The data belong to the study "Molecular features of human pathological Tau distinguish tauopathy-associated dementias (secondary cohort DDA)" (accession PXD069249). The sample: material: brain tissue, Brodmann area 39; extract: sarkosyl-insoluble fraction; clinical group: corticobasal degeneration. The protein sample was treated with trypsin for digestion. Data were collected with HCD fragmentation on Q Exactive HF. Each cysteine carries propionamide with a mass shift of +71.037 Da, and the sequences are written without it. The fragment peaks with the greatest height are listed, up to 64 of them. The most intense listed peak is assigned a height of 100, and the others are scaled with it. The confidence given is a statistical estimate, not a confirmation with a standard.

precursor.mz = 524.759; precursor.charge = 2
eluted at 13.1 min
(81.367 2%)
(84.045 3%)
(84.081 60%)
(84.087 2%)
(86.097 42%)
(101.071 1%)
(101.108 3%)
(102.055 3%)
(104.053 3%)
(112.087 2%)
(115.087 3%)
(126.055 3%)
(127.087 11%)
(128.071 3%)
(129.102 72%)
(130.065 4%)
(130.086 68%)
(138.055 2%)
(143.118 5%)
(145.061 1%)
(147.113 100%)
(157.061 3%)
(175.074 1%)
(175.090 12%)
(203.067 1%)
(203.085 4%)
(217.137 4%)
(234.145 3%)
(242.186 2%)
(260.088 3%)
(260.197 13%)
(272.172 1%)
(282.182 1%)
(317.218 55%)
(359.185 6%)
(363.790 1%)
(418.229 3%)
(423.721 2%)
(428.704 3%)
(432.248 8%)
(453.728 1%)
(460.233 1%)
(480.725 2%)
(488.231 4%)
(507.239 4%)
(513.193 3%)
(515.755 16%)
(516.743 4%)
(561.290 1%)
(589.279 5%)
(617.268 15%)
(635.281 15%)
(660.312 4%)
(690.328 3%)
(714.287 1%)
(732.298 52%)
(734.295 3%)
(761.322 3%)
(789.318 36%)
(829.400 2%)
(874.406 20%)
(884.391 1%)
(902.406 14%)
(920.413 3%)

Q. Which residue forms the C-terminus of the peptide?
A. Lysine (K).

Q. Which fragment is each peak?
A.
- 84.045: imm. E-H2O
- 84.081: imm. K-NH3
- 86.097: imm. L/I
- 101.108: imm. K
- 102.055: imm. E
- 104.053: imm. M
- 112.087: imm. R-NH3
- 129.102: y1-H2O
- 130.086: y1-NH3
- 147.113: y1
- 175.090: a2
- 203.085: b2
- 242.186: y2-H2O
- 260.197: y2
- 317.218: y3
- 359.185: b3
- 423.721: y7++
- 432.248: y4
- 460.233: a4
- 480.725: y8-NH3++
- 488.231: b4
- 515.755: prec-H2O++
- 561.290: y5
- 589.279: a5
- 617.268: b5
- 690.328: y6
- 714.287: b6-H2O
- 732.298: b6
- 761.322: a7
- 789.318: b7
- 829.400: y7-NH3
- 874.406: a8
- 884.391: b8-H2O
- 902.406: b8

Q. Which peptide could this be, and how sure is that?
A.
* AMREEN[+0.9840]GLK (99%)